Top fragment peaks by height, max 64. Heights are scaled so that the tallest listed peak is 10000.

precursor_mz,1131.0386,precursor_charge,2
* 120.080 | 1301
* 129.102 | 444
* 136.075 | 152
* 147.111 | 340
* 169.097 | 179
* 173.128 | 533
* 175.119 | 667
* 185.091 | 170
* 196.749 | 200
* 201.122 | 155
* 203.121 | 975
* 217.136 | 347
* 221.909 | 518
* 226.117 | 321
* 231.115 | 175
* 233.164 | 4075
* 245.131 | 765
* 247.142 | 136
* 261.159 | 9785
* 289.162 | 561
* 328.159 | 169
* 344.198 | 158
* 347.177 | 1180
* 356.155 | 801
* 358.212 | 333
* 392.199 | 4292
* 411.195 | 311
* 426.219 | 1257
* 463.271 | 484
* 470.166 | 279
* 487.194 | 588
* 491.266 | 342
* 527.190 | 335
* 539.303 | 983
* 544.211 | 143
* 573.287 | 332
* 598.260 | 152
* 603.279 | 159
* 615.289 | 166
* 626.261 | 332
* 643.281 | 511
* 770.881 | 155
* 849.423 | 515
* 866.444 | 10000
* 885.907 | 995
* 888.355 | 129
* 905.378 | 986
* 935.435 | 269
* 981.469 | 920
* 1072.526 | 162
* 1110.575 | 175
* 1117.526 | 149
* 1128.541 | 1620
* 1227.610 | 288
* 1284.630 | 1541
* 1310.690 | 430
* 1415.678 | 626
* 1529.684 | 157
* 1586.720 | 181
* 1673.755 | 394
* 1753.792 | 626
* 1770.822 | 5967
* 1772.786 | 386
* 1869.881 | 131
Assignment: FIMVPSGNMGVFDPTEIHNR (prob. 99%)
Share of listed intensity explained: 84%; Cleavages seen: 15 of 19; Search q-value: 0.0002; From protein: Protein cornichon homolog 4 (Cnih4, Q9CX13); Protein positions: 85-104; Observed mass: 2260.063 Da; Order not fixed by the main ion series: F1-I2, G7-N8, P14-E16
What each peak is: y1 = 175.119 | y2 = 289.162 | y3 = 426.219 | y4 = 539.303 | y7 = 866.444 | y8 = 981.469 | y9 = 1128.541 | y10 = 1227.610 | y11 = 1284.630 | y12 = 1415.678 | y14 = 1586.720 | y15 = 1673.755 | y16 = 1770.822 | y16++ = 885.907 | y17 = 1869.881 | y17++ = 935.435 | b2 = 261.159 | b3 = 392.199 | b4 = 491.266 | y7-NH3 = 849.423 | y16-NH3 = 1753.792 | a2 = 233.164 | a4 = 463.271 | int(PS) = 185.091 | int(MV-CO) = 203.121 | int(IM-CO) = 217.136 | int(MV) = 231.115 | int(IM) = 245.131 | int(VF) = 247.142 | int(IMV) = 344.198 | int(PSGN) = 356.155 | int(PSGNM) = 487.194 | immonium F = 120.080

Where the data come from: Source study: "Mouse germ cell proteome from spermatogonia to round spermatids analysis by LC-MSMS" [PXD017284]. Organism of origin: Mus musculus. The protease here was trypsin. Acquisition details: instrument Q Exactive HF, fragmentation HCD.